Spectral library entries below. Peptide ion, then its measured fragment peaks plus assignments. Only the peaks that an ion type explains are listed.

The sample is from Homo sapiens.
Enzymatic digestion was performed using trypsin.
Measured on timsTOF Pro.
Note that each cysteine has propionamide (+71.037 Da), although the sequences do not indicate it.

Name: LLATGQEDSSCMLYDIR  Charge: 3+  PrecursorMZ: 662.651
288.21 27 y2
403.23 12 y3
566.29 77 y4
584.34 9 b6
679.38 100 y5
713.37 15 b7
810.41 58 y6
828.42 9 b8
966.45 15 y7-H2O
984.47 45 y7
1053.48 10 y8-H2O
1071.49 16 y8
1158.52 10 y9
Probability: 0.99